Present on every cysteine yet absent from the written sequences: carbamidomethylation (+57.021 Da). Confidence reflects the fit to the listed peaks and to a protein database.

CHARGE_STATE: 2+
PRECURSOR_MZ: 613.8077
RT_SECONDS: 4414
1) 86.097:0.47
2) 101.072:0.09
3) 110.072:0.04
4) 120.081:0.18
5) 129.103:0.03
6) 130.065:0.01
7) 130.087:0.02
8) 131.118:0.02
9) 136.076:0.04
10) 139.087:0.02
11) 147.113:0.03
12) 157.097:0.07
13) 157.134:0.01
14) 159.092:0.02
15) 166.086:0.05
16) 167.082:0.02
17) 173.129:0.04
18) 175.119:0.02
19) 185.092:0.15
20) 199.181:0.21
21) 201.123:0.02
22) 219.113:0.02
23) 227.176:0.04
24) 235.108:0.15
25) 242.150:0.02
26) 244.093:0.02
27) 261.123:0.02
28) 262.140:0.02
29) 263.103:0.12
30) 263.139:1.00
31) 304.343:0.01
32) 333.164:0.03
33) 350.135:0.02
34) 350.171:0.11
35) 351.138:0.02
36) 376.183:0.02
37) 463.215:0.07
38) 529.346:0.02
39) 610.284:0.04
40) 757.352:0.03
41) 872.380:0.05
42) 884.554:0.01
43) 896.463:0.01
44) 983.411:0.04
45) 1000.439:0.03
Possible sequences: {"LLQDFFSNDK": "99%"}
Modifications: none; Molecular formula: C56H83N13O18; Precursor mass error: +2.4 ppm; Backbone bonds with an ion: 8 of 9; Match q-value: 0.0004; Precursor neutral mass: 1225.601 Da
Fragment matches: 86.097 -> L/I immonium, 101.072 -> Q immonium, 120.081 -> F immonium, 129.103 -> y1-H2O, 130.087 -> y1-NH3, 147.113 -> y1, 199.181 -> a2, 227.176 -> b2, 262.140 -> y2, 376.183 -> y3, 463.215 -> y4, 610.284 -> y5, 757.352 -> y6, 872.380 -> y7, 983.411 -> y8-NH3, 1000.439 -> y8

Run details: The proteins were cleaved with trypsin. Spectra were acquired on Q Exactive.